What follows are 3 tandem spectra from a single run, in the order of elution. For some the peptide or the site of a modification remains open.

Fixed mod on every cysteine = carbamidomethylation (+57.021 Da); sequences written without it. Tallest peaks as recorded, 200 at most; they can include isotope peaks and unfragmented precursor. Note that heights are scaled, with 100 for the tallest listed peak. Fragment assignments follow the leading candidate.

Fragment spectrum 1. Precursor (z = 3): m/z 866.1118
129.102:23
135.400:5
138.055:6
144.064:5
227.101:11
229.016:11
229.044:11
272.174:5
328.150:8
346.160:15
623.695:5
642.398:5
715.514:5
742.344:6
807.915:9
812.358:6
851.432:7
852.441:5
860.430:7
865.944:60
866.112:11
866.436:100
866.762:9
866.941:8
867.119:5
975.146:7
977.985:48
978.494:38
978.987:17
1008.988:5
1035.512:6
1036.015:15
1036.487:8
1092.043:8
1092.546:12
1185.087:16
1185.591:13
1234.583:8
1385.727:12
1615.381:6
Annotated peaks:
y14^2 807.915
prec-NH3^3 860.430
prec^3 866.112
y17^2 977.985
y17^2 isotope 978.494
y17^2 2nd isotope 978.987
y18^2 1035.512
y19^2 1092.043
y19^2 isotope 1092.546
y20^2 1185.087
y20^2 isotope 1185.591
Peptide: KVWLDPNETNEIANANSRQQIR
Confidence: possible

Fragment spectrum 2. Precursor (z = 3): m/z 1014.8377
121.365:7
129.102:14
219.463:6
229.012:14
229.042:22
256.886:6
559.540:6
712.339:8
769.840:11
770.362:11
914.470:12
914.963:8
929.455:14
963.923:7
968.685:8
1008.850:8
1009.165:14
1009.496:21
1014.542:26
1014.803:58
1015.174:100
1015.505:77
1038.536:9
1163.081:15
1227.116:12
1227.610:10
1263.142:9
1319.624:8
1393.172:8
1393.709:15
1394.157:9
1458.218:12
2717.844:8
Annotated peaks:
y1-H2O 129.102
b12^2 712.339
b13^2 769.840
y15^2 914.470
y15^2 isotope 914.963
prec-H2O^3 1008.850
prec-NH3^3 1009.165
prec-NH3^3 isotope 1009.496
y17^2 1038.536
y20^2 1227.116
y20^2 isotope 1227.610
y22^2 1319.624
y23^2 1393.172
Peptide: KEFNAETFTFHADICTLSEKERQIK
Confidence: probable
Modifications: only the fixed ones; Matched intensity: 25%; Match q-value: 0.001; Source protein: Albumin (ALB, P02768); Position in protein: 524-548

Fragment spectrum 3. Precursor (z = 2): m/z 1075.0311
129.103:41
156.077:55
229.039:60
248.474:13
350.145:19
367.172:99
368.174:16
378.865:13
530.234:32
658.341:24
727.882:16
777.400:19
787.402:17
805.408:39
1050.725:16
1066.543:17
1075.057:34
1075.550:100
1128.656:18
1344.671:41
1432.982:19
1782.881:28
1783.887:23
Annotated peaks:
y1 156.077
y3-NH3 350.145
y3 367.172
y3 isotope 368.174
y4 530.234
b6 658.341
b13-H2O^2 727.882
b7-H2O 787.402
b7 805.408
y11 1344.671
b15 1782.881
b15 isotope 1783.887
Peptide: KLGTEEFPLIDQTFYPNH
Confidence: probable
Modifications: none; Matched intensity: 54%; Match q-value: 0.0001; Source protein: Synapsin-1 (SYN1, P17600); Position in protein: 238-255

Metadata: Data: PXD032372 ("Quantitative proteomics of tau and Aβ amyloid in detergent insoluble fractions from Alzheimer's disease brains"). Biological source: Homo sapiens. Sample conditions: material: frontal cortex; clinical group: Alzheimer's disease. Protein digestion was performed with Lys-N. MS2 spectra: HCD, acquired on Orbitrap Eclipse.